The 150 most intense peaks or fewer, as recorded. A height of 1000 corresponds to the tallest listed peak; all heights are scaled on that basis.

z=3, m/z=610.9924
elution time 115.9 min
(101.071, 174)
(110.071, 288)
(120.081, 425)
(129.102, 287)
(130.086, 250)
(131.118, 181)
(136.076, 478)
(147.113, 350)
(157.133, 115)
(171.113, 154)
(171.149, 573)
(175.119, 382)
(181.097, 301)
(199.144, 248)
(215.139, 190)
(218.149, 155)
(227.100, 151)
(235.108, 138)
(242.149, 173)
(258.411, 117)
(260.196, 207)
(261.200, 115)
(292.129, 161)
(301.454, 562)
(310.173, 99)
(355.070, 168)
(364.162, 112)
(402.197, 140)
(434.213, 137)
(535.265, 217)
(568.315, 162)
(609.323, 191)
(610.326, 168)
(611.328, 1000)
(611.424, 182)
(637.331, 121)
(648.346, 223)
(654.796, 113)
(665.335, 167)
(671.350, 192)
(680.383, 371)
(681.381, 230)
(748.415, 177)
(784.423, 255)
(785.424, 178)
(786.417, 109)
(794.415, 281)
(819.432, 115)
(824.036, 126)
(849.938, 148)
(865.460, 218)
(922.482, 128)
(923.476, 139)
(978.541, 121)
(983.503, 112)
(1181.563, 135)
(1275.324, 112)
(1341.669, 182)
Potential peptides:
* VVYQPEHISFEELLK - 0.99
Calculated mass: 1829.9564 Da; Explained intensity: 32%; Bonds covered: 7 of 14; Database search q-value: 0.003; Measured neutral mass: 1829.955 Da
What each peak is:
- Q immonium, 101.071
- H immonium, 110.071
- F immonium, 120.081
- y1-H2O, 129.102
- y1-NH3, 130.086
- Y immonium, 136.076
- y1, 147.113
- a2, 171.149
- b2, 199.144
- y2, 260.196
- PEH internal, 364.162
- b11²⁺, 665.335
- y11²⁺, 671.350
- y7, 865.460
- y8, 978.541

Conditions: Sample: Sus scrofa domesticus. The proteins underwent trypsin digestion. The fragmentation method was HCD, and the measurements were made on Q Exactive HF.